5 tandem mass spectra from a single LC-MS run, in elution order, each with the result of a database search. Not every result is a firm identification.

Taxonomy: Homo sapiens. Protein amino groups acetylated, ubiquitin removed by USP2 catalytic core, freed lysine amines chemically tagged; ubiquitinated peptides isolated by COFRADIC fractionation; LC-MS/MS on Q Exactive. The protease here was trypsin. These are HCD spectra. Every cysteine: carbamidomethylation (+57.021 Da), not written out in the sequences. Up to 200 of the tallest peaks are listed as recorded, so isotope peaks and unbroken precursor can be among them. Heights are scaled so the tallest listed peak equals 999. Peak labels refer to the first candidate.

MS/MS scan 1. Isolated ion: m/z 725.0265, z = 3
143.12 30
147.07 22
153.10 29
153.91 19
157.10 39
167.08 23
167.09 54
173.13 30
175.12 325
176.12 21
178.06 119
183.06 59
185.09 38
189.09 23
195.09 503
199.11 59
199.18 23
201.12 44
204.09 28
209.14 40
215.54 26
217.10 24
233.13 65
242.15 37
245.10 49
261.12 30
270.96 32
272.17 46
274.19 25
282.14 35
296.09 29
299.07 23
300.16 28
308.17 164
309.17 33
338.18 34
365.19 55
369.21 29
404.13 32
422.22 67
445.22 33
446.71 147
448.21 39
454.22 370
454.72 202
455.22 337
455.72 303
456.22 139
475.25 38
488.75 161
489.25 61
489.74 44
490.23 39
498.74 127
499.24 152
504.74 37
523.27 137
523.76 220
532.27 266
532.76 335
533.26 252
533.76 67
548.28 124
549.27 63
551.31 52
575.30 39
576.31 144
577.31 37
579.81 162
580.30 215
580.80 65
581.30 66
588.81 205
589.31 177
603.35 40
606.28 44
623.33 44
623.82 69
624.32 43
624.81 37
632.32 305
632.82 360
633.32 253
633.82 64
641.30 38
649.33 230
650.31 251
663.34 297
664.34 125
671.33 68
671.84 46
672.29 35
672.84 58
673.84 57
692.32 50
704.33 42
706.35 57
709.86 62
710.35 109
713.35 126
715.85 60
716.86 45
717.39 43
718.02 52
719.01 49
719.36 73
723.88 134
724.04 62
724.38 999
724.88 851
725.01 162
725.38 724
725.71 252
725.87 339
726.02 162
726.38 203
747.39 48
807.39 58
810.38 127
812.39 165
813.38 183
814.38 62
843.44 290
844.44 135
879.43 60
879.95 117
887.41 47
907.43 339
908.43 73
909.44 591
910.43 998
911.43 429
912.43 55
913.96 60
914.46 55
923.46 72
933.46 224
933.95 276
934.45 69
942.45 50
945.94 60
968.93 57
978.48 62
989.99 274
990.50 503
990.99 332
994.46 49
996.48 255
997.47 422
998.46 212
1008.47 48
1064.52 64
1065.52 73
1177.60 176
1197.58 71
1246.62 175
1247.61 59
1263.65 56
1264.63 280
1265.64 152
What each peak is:
ion	m/z
int SP-CO	157.10
int SP-H2O	167.08
a2	167.09
int LS-CO	173.13
y1	175.12
y1 M+1	176.12
int SP	185.09
int TS	189.09
b2	195.09
int LS	201.12
int PY-CO	233.13
int PY	261.12
b3	308.17
b3 M+1	309.17
int HLS	338.18
y8-NH3²⁺	446.71
b9²⁺	489.25
b9²⁺ M+1	489.74
y9-NH3²⁺	490.23
y9²⁺	498.74
y9²⁺ M+1	499.24
b10-H2O²⁺	523.76
b10²⁺	532.76
b10²⁺ M+1	533.26
b10²⁺ M+2	533.76
y5	548.28
b5	551.31
b11-H2O²⁺	580.30
b11-H2O²⁺ M+1	580.80
b11-H2O²⁺ M+2	581.30
b12-H2O²⁺	623.82
b12-H2O²⁺ M+1	624.32
b12²⁺	632.82
b12²⁺ M+1	633.32
b12²⁺ M+2	633.82
y6	649.33
b13-NH3²⁺	672.84
prec-H2O³⁺	719.01
prec-NH3³⁺	719.36
y7	812.39
b17²⁺	907.43
y8	909.44
y17²⁺	933.46
y17²⁺ M+1	933.95
y17²⁺ M+2	934.45
y9-H2O	978.48
y18²⁺	989.99
y18²⁺ M+1	990.50
y9	996.48
b10	1064.52
b10 M+1	1065.52
b11	1177.60
b12-H2O	1246.62
b12	1264.63
b12 M+1	1265.64
Top candidate: GHLSRPEAQ(deam)SLSPYTTSANR
Chance of being right: 65%
Alternatives: GHLSRPEAQSLSPYTTSAN(deam)R, probability 35%
Localization is not certain.
From protein: Metastasis-associated protein MTA2 (MTA2, O94776)

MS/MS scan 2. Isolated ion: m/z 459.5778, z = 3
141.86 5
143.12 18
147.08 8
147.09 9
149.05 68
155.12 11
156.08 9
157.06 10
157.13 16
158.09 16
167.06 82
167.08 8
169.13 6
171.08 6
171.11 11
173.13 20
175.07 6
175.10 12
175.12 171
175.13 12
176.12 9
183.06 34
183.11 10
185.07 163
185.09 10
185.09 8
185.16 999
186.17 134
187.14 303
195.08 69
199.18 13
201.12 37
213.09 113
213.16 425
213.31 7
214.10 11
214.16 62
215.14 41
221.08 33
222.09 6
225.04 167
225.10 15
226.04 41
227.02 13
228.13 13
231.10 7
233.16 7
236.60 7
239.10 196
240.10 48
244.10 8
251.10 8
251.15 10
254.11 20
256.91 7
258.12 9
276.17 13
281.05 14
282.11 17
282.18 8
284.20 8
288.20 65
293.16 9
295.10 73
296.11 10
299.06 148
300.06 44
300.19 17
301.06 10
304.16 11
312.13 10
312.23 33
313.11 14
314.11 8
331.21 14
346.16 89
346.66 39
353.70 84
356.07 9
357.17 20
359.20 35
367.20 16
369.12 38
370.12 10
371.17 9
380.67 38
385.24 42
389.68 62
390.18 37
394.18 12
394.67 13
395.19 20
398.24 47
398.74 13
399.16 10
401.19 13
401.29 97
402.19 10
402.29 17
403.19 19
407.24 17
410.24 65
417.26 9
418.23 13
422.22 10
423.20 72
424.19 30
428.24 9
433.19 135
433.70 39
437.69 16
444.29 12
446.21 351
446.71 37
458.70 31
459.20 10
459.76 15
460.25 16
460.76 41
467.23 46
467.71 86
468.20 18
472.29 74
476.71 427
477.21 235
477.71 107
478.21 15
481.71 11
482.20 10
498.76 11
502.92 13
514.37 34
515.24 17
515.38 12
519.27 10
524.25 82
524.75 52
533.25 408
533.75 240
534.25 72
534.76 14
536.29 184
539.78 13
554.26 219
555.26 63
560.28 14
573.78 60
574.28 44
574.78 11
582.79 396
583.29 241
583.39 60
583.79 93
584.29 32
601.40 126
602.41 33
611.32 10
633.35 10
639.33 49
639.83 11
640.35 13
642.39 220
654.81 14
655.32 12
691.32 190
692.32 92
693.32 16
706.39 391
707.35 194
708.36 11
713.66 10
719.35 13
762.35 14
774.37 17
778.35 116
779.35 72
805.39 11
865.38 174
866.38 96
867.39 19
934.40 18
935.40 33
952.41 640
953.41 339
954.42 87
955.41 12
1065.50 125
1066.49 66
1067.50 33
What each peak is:
ion	m/z
int SS-CO	147.08
int SS-H2O	157.06
y1-NH3	158.09
int LS-CO	173.13
int SS	175.07
y1	175.12
y1 M+1	176.12
int LS-H2O	183.11
a2	185.16
a2 M+1	186.17
int LS	201.12
b2	213.16
b2 M+1	214.16
int SH	225.10
int SY	251.10
int VLS-H2O	282.18
int VLS	300.19
y2	304.16
int SSH	312.13
b3	312.23
y5²⁺	346.16
y5²⁺ M+1	346.66
y6-H2O²⁺	380.67
y6²⁺	389.68
y6²⁺ M+1	390.18
int SSSH	399.16
y7-H2O²⁺	424.19
y7²⁺	433.19
y7²⁺ M+1	433.70
y3	467.23
y8-H2O²⁺	467.71
y8-H2O²⁺ M+1	468.20
y8²⁺	476.71
y8²⁺ M+1	477.21
y8²⁺ M+2	477.71
y8²⁺ M+3	478.21
y9-H2O²⁺	524.25
y9-H2O²⁺ M+1	524.75
y9²⁺	533.25
y9²⁺ M+1	533.75
y9²⁺ M+2	534.25
y9²⁺ M+3	534.76
y4	554.26
y4 M+1	555.26
y10-H2O²⁺	573.78
y10-H2O²⁺ M+1	574.28
y10-H2O²⁺ M+2	574.78
y10²⁺	582.79
y10²⁺ M+1	583.29
y10²⁺ M+2	583.79
y11²⁺	639.33
y11²⁺ M+1	639.83
y5	691.32
y5 M+1	692.32
y5 M+2	693.32
y6	778.35
y6 M+1	779.35
y7	865.38
y7 M+1	866.38
y7 M+2	867.39
y8-H2O	934.40
y8	952.41
y8 M+1	953.41
y8 M+2	954.42
y9	1065.50
y9 M+1	1066.49
y9 M+2	1067.50
Top candidate: VIVLSSSHSYQ(deam)R
Chance of being right: 99%
PTMs: deamidation on Q11
Elemental formula: C60H97N17O20
From protein: Proteasome assembly chaperone 2 (PSMG2, Q969U7)
Order taken from the database: none

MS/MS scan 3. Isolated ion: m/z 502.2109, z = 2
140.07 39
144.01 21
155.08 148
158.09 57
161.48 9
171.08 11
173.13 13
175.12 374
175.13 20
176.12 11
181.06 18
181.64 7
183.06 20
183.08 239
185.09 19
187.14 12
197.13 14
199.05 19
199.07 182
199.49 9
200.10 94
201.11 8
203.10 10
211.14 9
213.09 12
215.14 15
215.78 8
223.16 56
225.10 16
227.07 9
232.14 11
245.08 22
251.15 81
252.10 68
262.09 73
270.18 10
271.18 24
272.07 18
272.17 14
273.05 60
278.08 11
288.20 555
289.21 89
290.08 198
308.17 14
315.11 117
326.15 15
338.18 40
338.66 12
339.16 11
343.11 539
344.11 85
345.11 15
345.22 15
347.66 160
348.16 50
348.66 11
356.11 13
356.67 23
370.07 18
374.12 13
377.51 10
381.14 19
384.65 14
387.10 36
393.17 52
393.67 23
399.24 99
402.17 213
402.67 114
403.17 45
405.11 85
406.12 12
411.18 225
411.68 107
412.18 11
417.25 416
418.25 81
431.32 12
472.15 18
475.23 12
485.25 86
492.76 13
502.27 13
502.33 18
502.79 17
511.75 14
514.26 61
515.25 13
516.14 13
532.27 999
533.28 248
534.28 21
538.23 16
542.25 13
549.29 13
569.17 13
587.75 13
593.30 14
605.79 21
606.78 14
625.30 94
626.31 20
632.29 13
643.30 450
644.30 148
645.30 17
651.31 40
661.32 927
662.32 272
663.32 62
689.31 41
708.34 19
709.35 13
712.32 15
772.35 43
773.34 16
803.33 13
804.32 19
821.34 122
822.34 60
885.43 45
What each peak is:
ion	m/z
a2	155.08
y1-NH3	158.09
y1	175.12
y1 M+1	176.12
b2	183.08
int ED-H2O	227.07
int ED	245.08
int CE-CO	262.09
y2-NH3	271.18
int CE-H2O	272.07
y2	288.20
y2 M+1	289.21
int CE	290.08
a3	315.11
b3	343.11
b3 M+1	344.11
int EDE-H2O	356.11
int EDE	374.12
int CED-H2O	387.10
y3-H2O	399.24
y6-H2O²⁺	402.17
y6-H2O²⁺ M+1	402.67
y6-H2O²⁺ M+2	403.17
int CED	405.11
y6²⁺	411.18
y6²⁺ M+1	411.68
y6²⁺ M+2	412.18
y3	417.25
y3 M+1	418.25
b4	472.15
y4-H2O	514.26
y4-NH3	515.25
y4	532.27
y4 M+1	533.28
y4 M+2	534.28
y5-H2O	643.30
y5-H2O M+1	644.30
y5-H2O M+2	645.30
y5	661.32
y5 M+1	662.32
y5 M+2	663.32
y6-H2O	803.33
y6-NH3	804.32
y6	821.34
y6 M+1	822.34
Top candidate: (pyro)-QACEDELR
Chance of being right: 99%
PTMs: cyclisation to pyroglutamate on the N-terminus
Elemental formula: C39H62N12O17S
From protein: E3 ubiquitin-protein ligase BRE1B (RNF40, O75150)
Order taken from the database: Q1-A2

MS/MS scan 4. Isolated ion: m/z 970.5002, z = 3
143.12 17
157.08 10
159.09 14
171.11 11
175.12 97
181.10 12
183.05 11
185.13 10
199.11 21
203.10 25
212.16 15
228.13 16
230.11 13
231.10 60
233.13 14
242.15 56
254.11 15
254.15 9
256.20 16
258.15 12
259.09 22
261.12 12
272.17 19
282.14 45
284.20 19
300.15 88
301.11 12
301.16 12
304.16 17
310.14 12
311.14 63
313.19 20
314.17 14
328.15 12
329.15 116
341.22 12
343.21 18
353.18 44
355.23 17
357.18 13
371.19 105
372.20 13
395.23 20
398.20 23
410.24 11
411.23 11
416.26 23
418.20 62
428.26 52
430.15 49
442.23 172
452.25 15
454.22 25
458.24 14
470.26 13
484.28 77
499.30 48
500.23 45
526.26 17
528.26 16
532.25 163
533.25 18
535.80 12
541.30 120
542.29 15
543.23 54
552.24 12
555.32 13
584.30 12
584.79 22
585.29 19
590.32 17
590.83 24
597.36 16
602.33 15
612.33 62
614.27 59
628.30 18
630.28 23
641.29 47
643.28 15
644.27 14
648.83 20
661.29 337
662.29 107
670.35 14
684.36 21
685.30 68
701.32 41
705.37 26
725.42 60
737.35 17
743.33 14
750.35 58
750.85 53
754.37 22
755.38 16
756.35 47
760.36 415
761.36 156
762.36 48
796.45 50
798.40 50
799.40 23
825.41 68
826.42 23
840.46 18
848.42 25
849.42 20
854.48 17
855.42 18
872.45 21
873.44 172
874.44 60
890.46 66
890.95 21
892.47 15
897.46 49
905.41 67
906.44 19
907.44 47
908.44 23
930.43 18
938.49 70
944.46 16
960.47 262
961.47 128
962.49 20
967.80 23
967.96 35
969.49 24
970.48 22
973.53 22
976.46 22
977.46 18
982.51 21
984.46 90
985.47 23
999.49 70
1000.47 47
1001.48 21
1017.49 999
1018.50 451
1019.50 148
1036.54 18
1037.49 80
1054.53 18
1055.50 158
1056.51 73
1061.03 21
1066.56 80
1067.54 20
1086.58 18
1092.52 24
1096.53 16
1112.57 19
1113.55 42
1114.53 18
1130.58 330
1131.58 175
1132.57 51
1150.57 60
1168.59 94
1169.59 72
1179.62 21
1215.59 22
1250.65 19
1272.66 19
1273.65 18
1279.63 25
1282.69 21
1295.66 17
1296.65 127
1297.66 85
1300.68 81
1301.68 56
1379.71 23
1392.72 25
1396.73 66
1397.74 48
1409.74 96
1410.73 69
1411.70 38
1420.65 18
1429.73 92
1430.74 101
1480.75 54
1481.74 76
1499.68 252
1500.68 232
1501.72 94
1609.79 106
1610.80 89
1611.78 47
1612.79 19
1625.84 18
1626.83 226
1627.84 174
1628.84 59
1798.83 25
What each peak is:
ion	m/z
int LG-CO	143.12
int LG	171.11
y1	175.12
int PT-H2O	181.10
int LA	185.13
int PT	199.11
a2	203.10
int NL	228.13
b2	231.10
int LQ	242.15
int LGS	258.15
a3	300.15
a3 M+1	301.16
y2	304.16
b3-H2O	310.14
int ALQ	313.19
int LAE	314.17
b3	328.15
int LQL	355.23
int PTAQ	398.20
y3	418.20
int QLAE	442.23
b5	500.23
int PTAQQ	526.26
y4	532.25
y4 M+1	533.25
b6	628.30
y5-H2O	643.28
y5-NH3	644.27
y5	661.29
y5 M+1	662.29
y6-NH3	743.33
b7	756.35
y6	760.36
y6 M+1	761.36
y6 M+2	762.36
y7-H2O	855.42
y7	873.44
y7 M+1	874.44
b16²⁺	890.46
b16²⁺ M+1	890.95
b17-NH3²⁺	938.49
y8	960.47
y8 M+1	961.47
y9-H2O	999.49
y9-NH3	1000.47
y9	1017.49
y9 M+1	1018.50
y9 M+2	1019.50
b10-NH3	1037.49
b20-H2O²⁺	1066.56
y10-H2O	1112.57
y10-NH3	1113.55
y10	1130.58
y10 M+1	1131.58
b11-NH3	1150.57
b12	1295.66
Top candidate: TEPTAQQNLALQLAEK(carb)LGSLVENNER
Chance of being right: 90%
Alternatives: (carb)-TEPTAQQNLALQLAEKLGSLVENNER, probability 5%
Localization is not certain.
PTMs: carbamylation on K16
Elemental formula: C122H205N37O45
Order taken from the database: T1-E2, T4-A5, N8-Q12, L13-K16

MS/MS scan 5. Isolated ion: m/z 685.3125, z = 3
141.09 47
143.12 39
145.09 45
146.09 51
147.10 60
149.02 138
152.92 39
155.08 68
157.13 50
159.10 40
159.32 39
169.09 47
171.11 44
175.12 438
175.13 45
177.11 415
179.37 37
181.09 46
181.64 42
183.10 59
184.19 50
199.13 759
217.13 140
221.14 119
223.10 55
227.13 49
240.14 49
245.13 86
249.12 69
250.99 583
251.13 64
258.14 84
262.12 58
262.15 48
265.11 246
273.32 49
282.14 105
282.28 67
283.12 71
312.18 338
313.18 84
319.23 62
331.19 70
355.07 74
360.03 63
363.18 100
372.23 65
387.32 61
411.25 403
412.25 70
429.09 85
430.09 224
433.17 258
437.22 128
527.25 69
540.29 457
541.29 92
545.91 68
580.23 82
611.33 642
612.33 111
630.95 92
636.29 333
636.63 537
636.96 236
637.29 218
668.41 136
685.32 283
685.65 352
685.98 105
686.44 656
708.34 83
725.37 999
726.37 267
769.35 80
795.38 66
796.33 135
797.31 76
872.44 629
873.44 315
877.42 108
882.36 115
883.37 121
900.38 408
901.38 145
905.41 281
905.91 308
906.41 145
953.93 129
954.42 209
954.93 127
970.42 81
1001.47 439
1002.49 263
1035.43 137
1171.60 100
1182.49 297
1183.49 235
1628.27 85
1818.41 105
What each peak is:
ion	m/z
imm. K(ac)	143.12
int PG	155.08
y1	175.12
a2	217.13
int SK(ac)-H2O	240.14
b2	245.13
int SK(ac)	258.14
int FN	262.12
y2	312.18
y2 M+1	313.18
y6²⁺	363.18
y3	411.25
y3 M+1	412.25
int PGYD	433.17
y4	540.29
y4 M+1	541.29
b5	580.23
y5	611.33
y5 M+1	612.33
y16³⁺	636.29
y16³⁺ M+1	636.63
y16³⁺ M+2	636.96
y16³⁺ M+3	637.29
y6-NH3	708.34
y6	725.37
y6 M+1	726.37
y13²⁺	795.38
b7	796.33
y7	872.44
y7 M+1	873.44
y15²⁺	905.41
y15²⁺ M+1	905.91
y15²⁺ M+2	906.41
y16²⁺	953.93
y8	1001.47
b9-H2O	1035.43
y9	1171.60
b10	1182.49
b10 M+1	1183.49
Top candidate: FPGYDSESK(ac)EFNAEVHR
Chance of being right: 85%
Alternatives: (ac)-FPGYDSESKEFNAEVHR, probability 15%
Localization is not certain.
PTMs: acetylation on K9
Elemental formula: C91H128N24O31
From protein: Large ribosomal subunit protein uL18 (RPL5, P46777)
Order taken from the database: G3-Y4, S6-E7